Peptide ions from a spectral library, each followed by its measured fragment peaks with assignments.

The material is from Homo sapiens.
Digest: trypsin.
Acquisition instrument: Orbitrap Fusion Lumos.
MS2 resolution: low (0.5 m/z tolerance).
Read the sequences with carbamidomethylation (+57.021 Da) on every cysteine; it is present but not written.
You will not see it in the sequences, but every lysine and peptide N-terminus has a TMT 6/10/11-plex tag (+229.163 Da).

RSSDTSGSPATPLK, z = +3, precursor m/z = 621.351
223.42 (19)
230.26 (83)
248.17 (27)
252.34 (23)
270.11 (51)
289.21 (34)
293.77 (299) y3++
302.38 (51)
335.11 (93)
338.28 (242) b4++
344.26 (96) y4++
359.45 (41)
375.27 (30)
376.31 (999) y1+
377.35 (113) y1+ M+1
419.39 (134)
428.25 (112) y6++
429.06 (45)
430.24 (27)
431.19 (84)
432.49 (62) b6++
489.37 (302) y2+
490.27 (92) y2+ M+1
495.48 (195) b8-H2O++
499.43 (78)
504.59 (455) b8++
544.09 (284) y9++ or b9-H2O++
552.98 (190) b9++
574.50 (281)
603.57 (927)
606.79 (188)
609.72 (169)
612.50 (580)
615.50 (577) p-H2O+++
630.20 (382)
639.25 (984) b11++
675.52 (55) b4+
678.64 (49)
686.52 (18)
687.62 (333) y4+ or b12++
740.59 (33) y5-H2O+
743.45 (29)
744.40 (27)
758.62 (106) y5+
759.70 (25) y5+ M+1
837.90 (33)
845.14 (23)
852.18 (27)
852.90 (30)
853.63 (79)
854.40 (75)
855.54 (148) y6+
856.84 (43)
920.66 (45)
971.24 (19)
979.35 (23)
989.51 (90) b8-H2O+
990.48 (66)
1007.51 (257) b8+
1008.62 (54) b8+ M+1
1175.45 (44)
1187.66 (56) y10+
1188.39 (38)
1276.60 (45) b11+
Posterior probability: 0.99